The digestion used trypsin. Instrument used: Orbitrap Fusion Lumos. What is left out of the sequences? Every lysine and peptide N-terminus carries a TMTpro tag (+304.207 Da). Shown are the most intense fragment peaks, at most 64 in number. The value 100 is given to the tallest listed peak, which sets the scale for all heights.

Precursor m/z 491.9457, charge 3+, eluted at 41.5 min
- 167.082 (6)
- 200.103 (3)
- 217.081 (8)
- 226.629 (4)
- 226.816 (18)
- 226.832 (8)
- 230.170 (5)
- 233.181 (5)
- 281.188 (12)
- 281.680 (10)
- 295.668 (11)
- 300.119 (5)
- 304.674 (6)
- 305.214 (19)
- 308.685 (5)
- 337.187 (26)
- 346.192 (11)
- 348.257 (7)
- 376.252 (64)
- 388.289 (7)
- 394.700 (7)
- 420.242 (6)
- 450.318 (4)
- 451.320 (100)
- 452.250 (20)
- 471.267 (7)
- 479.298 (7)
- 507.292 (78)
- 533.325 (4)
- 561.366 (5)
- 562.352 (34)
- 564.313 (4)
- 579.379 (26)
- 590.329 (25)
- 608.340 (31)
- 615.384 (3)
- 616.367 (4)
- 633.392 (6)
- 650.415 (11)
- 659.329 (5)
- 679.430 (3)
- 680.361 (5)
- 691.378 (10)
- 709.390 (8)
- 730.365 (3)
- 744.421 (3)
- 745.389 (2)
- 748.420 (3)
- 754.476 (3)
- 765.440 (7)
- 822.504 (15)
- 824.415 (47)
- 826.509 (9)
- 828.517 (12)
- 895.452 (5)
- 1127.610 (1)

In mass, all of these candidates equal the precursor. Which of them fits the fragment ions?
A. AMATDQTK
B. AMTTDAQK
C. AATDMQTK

B, AMTTDAQK.

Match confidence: 0.99
Ion assignments: 451.320 y1, 579.379 y2, 650.415 y3, 765.440 y4, 376.252 b1, 507.292 b2, 608.340 b3, 709.390 b4, 824.415 b5, 895.452 b6, 561.366 y2-18, 562.352 y2-17, 281.680 y2-17^2, 633.392 y3-17, 748.420 y4-17, 590.329 b3-18, 691.378 b4-18, 348.257 a1, 479.298 a2, 200.103 internal AQ, 217.081 internal TD, 305.214 whole tag